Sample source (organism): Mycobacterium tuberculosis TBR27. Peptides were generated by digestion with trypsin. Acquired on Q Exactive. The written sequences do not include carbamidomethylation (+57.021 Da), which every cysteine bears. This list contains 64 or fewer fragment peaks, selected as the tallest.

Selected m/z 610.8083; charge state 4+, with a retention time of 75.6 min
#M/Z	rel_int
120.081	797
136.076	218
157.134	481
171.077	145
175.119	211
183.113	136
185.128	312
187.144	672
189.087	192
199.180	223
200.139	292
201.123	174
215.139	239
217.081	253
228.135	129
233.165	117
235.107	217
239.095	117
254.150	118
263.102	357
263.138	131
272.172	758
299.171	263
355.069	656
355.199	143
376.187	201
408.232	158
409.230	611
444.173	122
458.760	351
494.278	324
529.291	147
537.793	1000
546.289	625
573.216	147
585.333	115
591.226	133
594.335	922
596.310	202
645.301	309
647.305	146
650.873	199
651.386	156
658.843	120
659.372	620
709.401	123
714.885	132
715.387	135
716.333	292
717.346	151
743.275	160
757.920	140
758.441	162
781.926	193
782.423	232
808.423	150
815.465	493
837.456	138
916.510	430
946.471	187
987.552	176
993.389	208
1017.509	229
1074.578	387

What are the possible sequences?
TDSGTESTVDFLISATGVLHHPR
Assignment confidence: very high, 99%
Competing matches: none close

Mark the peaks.
m/z 120.081: Imm-F
m/z 175.119: y1
m/z 183.113: int. TV-H2O
m/z 189.087: a2
m/z 201.123: int. TV
m/z 217.081: b2
m/z 235.107: int. DF-CO
m/z 263.102: int. DF
m/z 272.172: y2
m/z 376.187: int. DFL
m/z 408.232: y7 2+
m/z 409.230: y3
m/z 444.173: b5-H2O
m/z 458.760: y8 2+
m/z 494.278: y9 2+
m/z 537.793: y10 2+
m/z 546.289: y4
m/z 573.216: b6-H2O
m/z 585.333: y11-H2O 2+
m/z 591.226: b6
m/z 594.335: y11 2+
m/z 650.873: y12 2+
m/z 651.386: y12 2+ isotope
m/z 659.372: y5
m/z 758.441: y6
m/z 781.926: y14 2+
m/z 782.423: y14 2+ isotope
m/z 815.465: y7
m/z 916.510: y8
m/z 987.552: y9
m/z 1074.578: y10

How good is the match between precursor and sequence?
Calculated m/z: 610.8080; error: +0.4 ppm.

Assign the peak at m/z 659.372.
Identity of m/z 659.372: y5 - the last 5 residues (LHHPR), charge 1+.

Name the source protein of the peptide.
Uncharacterized monooxygenase Rv0892 (Rv0892, P9WNG1), residues 119 to 141.

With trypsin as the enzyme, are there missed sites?
None were missed.